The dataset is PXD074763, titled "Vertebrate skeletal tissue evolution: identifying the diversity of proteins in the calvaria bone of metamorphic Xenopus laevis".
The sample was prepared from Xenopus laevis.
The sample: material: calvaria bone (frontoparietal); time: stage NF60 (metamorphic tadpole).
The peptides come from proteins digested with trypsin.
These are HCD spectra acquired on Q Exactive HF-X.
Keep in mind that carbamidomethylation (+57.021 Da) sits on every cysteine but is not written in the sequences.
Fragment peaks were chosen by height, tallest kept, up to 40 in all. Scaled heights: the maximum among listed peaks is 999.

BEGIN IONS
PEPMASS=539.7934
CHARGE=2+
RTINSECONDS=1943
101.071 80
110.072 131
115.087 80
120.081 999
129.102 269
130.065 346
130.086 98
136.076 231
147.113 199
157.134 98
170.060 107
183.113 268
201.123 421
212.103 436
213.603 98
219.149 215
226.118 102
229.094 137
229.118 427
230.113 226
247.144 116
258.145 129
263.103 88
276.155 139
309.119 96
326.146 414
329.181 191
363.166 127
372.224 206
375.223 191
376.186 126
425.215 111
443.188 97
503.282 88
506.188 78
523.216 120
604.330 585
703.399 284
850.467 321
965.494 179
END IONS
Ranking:
  LDFVTQVEK, 99%
Molecular formula: C49H79N11O16
Calculated monoisotopic mass: 1077.5706 Da
Mass error: +1.5 ppm
Share of listed intensity explained: 67%
Bond coverage: 8 of 8
Taxon: Xenopus laevis
Measured neutral mass: 1077.572 Da
Residues whose order the peaks leave open: none
Peak labels:
* 101.071 = imm Q
* 120.081 = imm F
* 129.102 = y1-H2O
* 130.086 = y1-NH3
* 147.113 = y1
* 201.123 = a2
* 212.103 = TQ-H2O internal
* 219.149 = FV-CO internal
* 229.118 = b2
* 230.113 = TQ internal
* 247.144 = FV internal
* 258.145 = y2-H2O
* 263.103 = DF internal
* 276.155 = y2
* 329.181 = VTQ internal
* 375.223 = y3
* 376.186 = b3
* 503.282 = y4
* 604.330 = y5
* 703.399 = y6
* 850.467 = y7
* 965.494 = y8